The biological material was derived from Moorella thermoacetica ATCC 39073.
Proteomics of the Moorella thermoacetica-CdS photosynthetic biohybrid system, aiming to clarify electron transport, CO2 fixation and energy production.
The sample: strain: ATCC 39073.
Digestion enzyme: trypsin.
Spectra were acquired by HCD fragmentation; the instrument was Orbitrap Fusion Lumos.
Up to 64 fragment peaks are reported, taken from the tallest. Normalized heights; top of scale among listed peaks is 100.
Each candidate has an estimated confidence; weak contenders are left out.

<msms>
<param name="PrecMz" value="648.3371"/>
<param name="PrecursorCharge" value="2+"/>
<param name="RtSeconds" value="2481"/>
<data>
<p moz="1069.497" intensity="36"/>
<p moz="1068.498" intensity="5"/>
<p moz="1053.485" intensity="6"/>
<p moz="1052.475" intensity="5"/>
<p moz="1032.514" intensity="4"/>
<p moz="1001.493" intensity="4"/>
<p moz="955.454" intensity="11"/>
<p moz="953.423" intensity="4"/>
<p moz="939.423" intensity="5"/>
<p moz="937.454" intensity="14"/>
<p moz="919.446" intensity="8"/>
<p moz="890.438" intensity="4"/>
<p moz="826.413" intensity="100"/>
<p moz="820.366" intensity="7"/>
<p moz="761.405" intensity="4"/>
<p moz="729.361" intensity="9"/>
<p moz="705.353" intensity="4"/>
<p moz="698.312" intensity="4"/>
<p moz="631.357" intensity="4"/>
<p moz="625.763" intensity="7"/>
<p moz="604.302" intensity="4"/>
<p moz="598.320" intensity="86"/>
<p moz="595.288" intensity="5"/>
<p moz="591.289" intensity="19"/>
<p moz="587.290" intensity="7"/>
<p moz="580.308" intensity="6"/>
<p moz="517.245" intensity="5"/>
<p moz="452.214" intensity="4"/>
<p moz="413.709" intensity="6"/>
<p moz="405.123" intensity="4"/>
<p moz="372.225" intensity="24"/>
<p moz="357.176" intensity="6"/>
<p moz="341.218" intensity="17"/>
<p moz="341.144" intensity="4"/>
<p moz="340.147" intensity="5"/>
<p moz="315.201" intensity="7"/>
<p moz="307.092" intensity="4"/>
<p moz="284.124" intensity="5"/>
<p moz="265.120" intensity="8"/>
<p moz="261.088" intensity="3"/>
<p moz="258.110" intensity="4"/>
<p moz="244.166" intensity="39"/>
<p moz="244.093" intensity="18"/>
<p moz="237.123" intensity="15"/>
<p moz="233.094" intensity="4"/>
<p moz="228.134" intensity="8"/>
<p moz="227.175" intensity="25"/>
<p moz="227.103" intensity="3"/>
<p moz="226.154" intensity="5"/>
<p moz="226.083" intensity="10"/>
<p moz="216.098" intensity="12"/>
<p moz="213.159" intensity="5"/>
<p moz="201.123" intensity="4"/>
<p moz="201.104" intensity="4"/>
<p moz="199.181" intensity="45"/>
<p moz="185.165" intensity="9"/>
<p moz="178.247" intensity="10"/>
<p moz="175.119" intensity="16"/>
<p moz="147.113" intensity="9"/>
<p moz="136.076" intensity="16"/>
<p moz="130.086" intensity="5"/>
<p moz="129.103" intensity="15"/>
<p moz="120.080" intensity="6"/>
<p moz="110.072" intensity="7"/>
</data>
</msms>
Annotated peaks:
* 147.113 = y1
* 315.201 = y3
* 372.225 = y4
* 598.320 = y6
* 729.361 = y7
* 826.413 = y8
* 413.709 = y8++
* 955.454 = y9
* 1069.497 = y10
* 227.175 = b2
* 341.218 = b3
* 129.103 = y1-H2O
* 130.086 = y1-NH3
* 201.123 = y2-NH3
* 580.308 = y6-H2O
* 1052.475 = y10-NH3
* 199.181 = a2
* 216.098 = int. NE-CO
* 226.083 = int. NE-H2O
* 227.103 = int. EP
* 228.134 = int. LN
* 244.093 = int. NE
* 284.124 = int. PEG
* 341.144 = int. NEP
* 357.176 = int. LNE
* 452.214 = int. PEGPA
* 1053.485 = y10-NH3 M+1
Peptide: LLNEPMPEGPAK (prob. 0.98)
PTMs: none
Calculated monoisotopic mass: 1294.6591 Da
Explained intensity: 63%
Measured neutral mass: 1294.660 Da
Residues whose order the peaks leave open: P7-E8, P10-A11